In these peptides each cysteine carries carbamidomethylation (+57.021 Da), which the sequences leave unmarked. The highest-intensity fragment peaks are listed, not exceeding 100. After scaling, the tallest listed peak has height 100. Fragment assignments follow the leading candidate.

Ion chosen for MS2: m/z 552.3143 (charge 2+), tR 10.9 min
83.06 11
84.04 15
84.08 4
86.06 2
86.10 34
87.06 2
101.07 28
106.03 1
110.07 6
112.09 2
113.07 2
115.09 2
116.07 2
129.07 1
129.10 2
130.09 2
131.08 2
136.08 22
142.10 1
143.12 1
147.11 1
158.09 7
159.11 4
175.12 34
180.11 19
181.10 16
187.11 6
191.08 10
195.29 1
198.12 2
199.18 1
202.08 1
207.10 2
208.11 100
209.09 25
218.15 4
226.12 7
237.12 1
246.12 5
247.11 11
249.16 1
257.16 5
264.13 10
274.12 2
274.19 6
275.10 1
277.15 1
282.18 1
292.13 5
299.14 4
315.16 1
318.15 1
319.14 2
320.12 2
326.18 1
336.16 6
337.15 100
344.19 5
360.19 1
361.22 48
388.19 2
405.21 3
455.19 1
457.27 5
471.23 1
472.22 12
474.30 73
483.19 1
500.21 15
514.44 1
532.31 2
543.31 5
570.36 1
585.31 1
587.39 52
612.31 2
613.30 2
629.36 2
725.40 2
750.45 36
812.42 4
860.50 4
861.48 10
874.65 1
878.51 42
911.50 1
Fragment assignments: 175.12 y1, 274.19 y2, 361.22 y3, 474.30 y4, 587.39 y5, 750.45 y6, 878.51 y7, 226.12 b2, 158.09 y1-NH3, 257.16 y2-NH3, 344.19 y3-NH3, 457.27 y4-NH3, 570.36 y5-NH3, 860.50 y7-H2O, 861.48 y7-NH3, 208.11 b2-H2O, 209.09 b2-NH3, 336.16 b3-H2O, 337.15 b3-NH3, 500.21 b4-NH3, 613.30 b5-NH3, 725.40 b6-H2O, 812.42 b7-H2O, 911.50 b8-H2O, 101.07 a1, 198.12 a2, 326.18 a3, 543.31 p-H2O++, 159.11 int. SV-CO, 187.11 int. SV, 249.16 int. YI-CO, 264.13 int. QY-CO, 277.15 int. YI, 292.13 int. QY, 405.21 int. QYI, 84.04 imm. Q-NH3, 86.10 imm. L/I, 112.09 imm. R-NH3, 136.08 imm. Y
Candidates, best first:
1. QPQYIISVR | secure
Calculated monoisotopic mass: 1102.6135 Da
Explained intensity: 82%
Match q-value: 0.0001
Protein: Transcriptional regulatory protein ArsR (arsR, O24973)
Residues: 209-217
Precursor neutral mass: 1102.614 Da
Residues whose order the peaks leave open: Q1-P2

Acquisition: Conditions of this sample: organism: Helicobacter pylori. enzyme=trypsin.